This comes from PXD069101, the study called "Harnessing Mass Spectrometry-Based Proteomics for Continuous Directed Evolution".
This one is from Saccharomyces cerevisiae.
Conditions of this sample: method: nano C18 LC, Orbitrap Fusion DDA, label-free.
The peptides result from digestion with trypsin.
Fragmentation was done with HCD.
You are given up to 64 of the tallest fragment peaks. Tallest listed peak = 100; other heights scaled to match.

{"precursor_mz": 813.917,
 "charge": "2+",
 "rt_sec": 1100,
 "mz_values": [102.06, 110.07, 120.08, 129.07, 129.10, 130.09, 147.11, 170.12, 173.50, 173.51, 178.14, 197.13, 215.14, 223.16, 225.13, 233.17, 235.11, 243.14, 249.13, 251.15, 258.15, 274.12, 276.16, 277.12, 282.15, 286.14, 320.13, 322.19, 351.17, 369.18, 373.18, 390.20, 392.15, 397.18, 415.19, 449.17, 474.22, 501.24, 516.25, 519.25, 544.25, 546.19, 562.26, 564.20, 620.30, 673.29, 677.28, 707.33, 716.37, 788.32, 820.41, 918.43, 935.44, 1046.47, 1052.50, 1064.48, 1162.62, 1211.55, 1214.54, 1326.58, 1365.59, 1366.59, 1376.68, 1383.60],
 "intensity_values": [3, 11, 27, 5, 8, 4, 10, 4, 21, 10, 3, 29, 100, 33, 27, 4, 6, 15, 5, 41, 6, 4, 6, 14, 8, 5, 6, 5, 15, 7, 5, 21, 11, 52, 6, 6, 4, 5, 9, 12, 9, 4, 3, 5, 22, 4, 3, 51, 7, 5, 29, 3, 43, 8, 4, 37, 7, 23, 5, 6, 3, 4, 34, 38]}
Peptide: HLPNLTNVEFEGEK
Probability correct: 0.90
Molecular formula: C72H111N19O24 | Calculated mass: 1625.8049 Da | Matched intensity: 20% | Protein's organism: Saccharomyces cerevisiae | Observed mass: 1625.819 Da | Stretches of unproven order: H1-L2, P3-L5, T6-G12
Ions assigned:
Imm-E 102.06
Imm-H 110.07
Imm-F 120.08
y1-H2O 129.10
y1-NH3 130.09
y1 147.11
a2 223.16
b2 251.15
y2-H2O 258.15
y2 276.16
y9 1052.50
y12 1376.68